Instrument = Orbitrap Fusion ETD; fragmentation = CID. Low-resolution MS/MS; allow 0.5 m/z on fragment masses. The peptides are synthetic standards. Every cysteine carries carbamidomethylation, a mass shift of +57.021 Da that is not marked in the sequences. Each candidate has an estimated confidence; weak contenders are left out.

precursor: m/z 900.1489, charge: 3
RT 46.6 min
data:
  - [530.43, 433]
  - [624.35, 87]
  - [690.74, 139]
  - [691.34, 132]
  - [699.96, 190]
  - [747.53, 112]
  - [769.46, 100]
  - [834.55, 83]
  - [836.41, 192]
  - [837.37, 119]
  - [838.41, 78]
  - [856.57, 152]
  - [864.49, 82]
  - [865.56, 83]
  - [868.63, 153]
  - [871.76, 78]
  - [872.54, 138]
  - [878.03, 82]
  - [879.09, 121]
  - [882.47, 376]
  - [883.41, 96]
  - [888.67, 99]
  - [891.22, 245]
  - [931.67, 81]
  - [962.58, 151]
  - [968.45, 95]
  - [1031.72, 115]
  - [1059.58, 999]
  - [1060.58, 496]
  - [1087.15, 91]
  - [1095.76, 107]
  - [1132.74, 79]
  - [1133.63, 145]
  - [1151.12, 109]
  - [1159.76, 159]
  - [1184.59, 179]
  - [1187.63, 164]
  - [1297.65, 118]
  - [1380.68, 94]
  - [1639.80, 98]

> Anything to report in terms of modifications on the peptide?
None to report.

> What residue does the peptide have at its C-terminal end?
That is lysine (K).

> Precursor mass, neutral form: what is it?
2697.425 Da, found by subtracting 1.00728 from the m/z and multiplying the difference by 3.

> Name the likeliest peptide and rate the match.
PGLLQQAEMSEITLQPPAAVSFSRK
Posterior probability: 99%

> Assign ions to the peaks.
[(1059.58, "y10"), (1060.58, "y10 M+1"), (530.43, "y10^2+"), (699.96, "b13^2+"), (1184.59, "b11"), (1187.63, "y11"), (1159.76, "y21^2+"), (962.58, "y9"), (1297.65, "b12"), (1031.72, "y19^2+"), (747.53, "b14-18^2+"), (1095.76, "y20^2+"), (1639.80, "b15"), (968.45, "b9"), (1380.68, "b13-18"), (624.35, "y5"), (865.56, "y8"), (931.67, "y17^2+")]

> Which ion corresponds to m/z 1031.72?
m/z 1031.72, ion y19^2+, the last 19 residues (AEMSEITLQPPAAVSFSRK), charge 2+.

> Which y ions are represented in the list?
y5, y8, y9, y10, y11, y17, y19, y20 and y21.

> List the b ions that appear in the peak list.
b9, b11, b12, b13 and b15.